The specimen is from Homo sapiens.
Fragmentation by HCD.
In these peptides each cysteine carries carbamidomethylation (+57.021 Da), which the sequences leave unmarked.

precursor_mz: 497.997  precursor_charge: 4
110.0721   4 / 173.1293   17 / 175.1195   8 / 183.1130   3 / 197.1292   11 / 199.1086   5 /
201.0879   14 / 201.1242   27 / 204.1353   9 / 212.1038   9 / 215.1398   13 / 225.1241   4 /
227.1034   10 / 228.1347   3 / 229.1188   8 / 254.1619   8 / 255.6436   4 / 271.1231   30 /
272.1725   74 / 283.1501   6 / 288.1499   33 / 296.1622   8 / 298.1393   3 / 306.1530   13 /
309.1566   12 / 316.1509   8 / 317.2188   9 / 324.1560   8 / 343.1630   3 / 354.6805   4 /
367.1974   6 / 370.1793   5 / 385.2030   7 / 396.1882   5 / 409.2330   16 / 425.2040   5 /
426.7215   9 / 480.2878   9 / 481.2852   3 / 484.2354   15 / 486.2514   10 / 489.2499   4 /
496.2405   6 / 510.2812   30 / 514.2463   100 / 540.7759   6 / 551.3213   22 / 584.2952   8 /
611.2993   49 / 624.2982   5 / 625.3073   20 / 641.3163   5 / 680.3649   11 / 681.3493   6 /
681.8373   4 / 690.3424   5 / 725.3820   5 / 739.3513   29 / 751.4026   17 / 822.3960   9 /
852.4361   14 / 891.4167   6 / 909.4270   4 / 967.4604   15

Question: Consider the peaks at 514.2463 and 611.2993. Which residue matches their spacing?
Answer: The gap amounts to 97.0530; the matching residue is proline (P) at residue mass 97.0528.

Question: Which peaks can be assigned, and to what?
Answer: 175.12 y1; 272.17 y2; 409.23 y3; 510.28 y4; 255.64 y4^2+; 625.31 y5; 739.35 y6; 370.18 y6^2+; 852.44 y7; 426.72 y7^2+; 967.46 y8; 484.24 y8^2+; 540.78 y9^2+; 584.30 y10^2+; 641.32 y11^2+; 288.15 b2; 385.20 b3; 514.25 b4; 611.30 b5; 306.15 b5^2+; 354.68 b6^2+; 822.40 b7; 909.43 b8; 254.16 y2-H2O; 271.12 b2-NH3; 496.24 b4-H2O; 690.34 b6-H2O; 891.42 b8-H2O; 486.25 a4; 173.13 internal SL-CO; 183.11 internal SL-H2O; 199.11 internal PE-CO; 201.12 internal SL; 212.10 internal PN; 227.10 internal PE; 228.13 internal LN; 229.12 internal LD; 298.14 internal SLD-H2O; 309.16 internal PPN; 316.15 internal SLD; 324.16 internal PEP; 343.16 internal DLN; 396.19 internal PPNS; 624.30 internal PPNSLD; 110.07 Imm-H

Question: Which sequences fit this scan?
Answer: MRPEPPNSLDLNDTHPR, probability 99%

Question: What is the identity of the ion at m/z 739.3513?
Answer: The signal at m/z 739.3513 is annotated y6: the last 6 residues (NDTHPR), charge 1+.

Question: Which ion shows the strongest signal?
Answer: The ion observed at m/z 514.2463 is b4. It represents the first 4 residues (MRPE), charge 1+.

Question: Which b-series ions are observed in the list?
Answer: b2, b3, b4, b5, b6, b7 and b8.